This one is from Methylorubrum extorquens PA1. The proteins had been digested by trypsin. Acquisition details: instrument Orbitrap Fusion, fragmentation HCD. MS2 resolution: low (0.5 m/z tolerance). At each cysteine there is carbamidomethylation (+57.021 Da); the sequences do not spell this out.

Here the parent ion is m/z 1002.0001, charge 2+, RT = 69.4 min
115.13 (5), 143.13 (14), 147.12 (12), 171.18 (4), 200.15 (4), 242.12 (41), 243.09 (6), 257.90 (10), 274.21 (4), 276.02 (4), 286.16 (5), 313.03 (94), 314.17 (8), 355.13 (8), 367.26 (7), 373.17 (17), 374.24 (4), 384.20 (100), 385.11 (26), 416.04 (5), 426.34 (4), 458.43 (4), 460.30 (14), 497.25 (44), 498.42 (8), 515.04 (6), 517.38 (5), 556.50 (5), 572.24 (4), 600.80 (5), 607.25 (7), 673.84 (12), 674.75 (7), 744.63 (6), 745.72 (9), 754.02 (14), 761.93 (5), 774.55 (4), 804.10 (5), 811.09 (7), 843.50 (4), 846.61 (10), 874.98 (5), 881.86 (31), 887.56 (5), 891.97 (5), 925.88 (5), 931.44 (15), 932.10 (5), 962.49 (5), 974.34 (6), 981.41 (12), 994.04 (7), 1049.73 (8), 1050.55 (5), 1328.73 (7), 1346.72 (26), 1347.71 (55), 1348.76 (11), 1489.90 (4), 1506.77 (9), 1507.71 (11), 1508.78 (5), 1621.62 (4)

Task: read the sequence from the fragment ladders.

Given a precursor m/z of 1002.0001 and a charge of 2+, the neutral mass equals 2001.986 Da.

y ladder from the C-terminus, baseline water + proton = 19.018:
y1 147.12: +128.10 = K/Q
y2 276.02: +128.90 = E
y3 373.17: +97.15 = P
y4 460.30: +87.13 = S
y5 607.25: +146.95 = F
y 1346.72: +739.47 = a gap of unknown composition
y 1506.77: +160.05 = C(+57.02)
The last y ion falls 496.22 short of MH+, which corresponds to a gap of unknown composition

Series: b; read from: N-terminus; start: a proton (1.007):
b 143.13: +142.12 = a mass that would fit A + A
b 242.12: +98.99 = V
b 313.03: +70.91 = A
b 384.20: +71.17 = A
b 497.25: +113.05 = L/I

Reading, N- to C-terminus: [142.12 Da]VAALC[739.47 Da]FSPE(K/Q) (unresolved stretches are given as masses). Each L may be isoleucine.

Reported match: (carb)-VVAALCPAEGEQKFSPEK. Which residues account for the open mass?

142.12: (carb)-V, 142.074 by calculation
739.47: PAEGEQK, 739.350 by calculation
Peptide mass: 2001.983 Da (calculated).

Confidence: fairly confident, 90%
Assignments:
m/z 115.13: a1
m/z 143.13: b1
m/z 147.12: y1
m/z 242.12: b2
m/z 276.02: y2
m/z 313.03: b3
m/z 355.13: y3-18
m/z 373.17: y3
m/z 374.24: y3 isotope
m/z 384.20: b4
m/z 385.11: b4 isotope
m/z 460.30: y4
m/z 497.25: b5
m/z 498.42: b5 isotope
m/z 607.25: y5
m/z 673.84: y12^2
m/z 754.02: y13^2
m/z 881.86: y16^2
m/z 931.44: y17^2
m/z 974.34: y8-18
m/z 1328.73: y12-18
m/z 1346.72: y12
m/z 1506.77: y13